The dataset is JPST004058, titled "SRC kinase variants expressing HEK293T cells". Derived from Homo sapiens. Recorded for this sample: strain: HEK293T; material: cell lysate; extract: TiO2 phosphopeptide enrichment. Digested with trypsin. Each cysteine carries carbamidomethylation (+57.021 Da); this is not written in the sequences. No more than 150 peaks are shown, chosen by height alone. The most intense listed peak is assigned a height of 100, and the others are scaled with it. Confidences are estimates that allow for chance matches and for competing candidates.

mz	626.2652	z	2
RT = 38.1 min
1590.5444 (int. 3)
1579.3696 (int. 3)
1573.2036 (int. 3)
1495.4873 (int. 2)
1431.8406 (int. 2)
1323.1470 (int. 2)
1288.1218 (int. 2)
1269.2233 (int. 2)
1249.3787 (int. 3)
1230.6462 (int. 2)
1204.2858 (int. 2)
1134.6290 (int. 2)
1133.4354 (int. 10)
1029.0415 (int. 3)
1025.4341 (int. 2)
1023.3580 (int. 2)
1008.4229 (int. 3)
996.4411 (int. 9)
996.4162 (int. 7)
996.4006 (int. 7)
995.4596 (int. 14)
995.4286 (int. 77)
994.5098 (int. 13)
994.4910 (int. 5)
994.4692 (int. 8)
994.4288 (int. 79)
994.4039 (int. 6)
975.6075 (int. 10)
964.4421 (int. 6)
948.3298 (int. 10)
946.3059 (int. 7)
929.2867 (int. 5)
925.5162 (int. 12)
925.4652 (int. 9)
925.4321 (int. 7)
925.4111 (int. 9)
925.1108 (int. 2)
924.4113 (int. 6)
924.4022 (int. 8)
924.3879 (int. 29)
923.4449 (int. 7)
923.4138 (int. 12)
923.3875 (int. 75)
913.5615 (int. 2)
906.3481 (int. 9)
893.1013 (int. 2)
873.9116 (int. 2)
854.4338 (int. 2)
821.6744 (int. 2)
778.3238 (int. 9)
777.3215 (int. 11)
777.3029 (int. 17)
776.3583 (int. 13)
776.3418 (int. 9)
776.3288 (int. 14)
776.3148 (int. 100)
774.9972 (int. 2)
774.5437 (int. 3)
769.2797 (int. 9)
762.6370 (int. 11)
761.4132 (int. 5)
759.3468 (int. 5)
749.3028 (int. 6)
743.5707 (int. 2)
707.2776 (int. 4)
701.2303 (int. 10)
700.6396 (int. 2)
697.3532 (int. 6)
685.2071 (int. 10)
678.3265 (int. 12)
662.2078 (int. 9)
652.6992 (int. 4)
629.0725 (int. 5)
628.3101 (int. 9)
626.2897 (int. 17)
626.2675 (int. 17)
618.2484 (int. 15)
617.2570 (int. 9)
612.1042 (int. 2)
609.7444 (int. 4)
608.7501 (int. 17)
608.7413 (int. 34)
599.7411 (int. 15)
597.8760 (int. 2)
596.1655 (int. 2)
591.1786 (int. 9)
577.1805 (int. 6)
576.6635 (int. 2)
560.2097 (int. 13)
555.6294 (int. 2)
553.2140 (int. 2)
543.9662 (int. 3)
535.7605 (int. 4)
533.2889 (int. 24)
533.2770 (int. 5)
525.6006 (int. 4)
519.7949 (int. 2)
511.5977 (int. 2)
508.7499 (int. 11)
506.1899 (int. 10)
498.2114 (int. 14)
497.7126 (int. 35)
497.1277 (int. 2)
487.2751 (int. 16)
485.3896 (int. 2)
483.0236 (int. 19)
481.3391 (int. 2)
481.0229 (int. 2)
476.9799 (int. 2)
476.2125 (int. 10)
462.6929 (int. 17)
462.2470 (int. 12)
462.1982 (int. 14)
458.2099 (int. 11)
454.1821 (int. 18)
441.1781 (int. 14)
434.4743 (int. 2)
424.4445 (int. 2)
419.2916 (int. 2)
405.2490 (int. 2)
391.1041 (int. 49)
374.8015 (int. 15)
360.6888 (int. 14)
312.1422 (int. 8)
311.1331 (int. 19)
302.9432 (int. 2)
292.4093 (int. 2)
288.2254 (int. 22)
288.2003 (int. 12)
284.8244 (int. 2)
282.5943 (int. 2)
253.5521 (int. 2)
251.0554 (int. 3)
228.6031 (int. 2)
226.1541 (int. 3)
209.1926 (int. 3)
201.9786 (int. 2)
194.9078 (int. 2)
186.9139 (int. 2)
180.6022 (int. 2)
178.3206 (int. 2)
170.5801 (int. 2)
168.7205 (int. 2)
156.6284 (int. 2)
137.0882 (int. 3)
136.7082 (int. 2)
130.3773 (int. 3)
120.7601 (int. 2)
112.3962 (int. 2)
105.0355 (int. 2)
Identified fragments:
m/z 288.20: y2 +LR
m/z 533.29: y4 +NM
m/z 776.31: y5 +Y[+79.9663]
m/z 923.39: y6 +F
m/z 462.20: y6++
m/z 994.43: y7 +A
m/z 497.71: y7++
m/z 476.21: b4
m/z 906.35: y6-NH3
m/z 311.13: b3-H2O
m/z 458.21: b4-H2O
m/z 701.23: b5-H2O
m/z 946.31: b7-H2O
m/z 617.26: prec-H2O++
m/z 626.27: prec++
m/z 498.21: y7++ iso1
m/z 924.39: y6 iso1
Best hit: EQAFY[+79.9663]NMLR (secure, 99%)
Modifications: phosphorylation on Y5
Formula: C52H79N14O18PS
Explained intensity: 34%
Bonds covered: 5 of 8
Organism: Homo sapiens
Measured neutral mass: 1250.516 Da
Stretches of unproven order: E1-Q2, N6-M7, L8-R9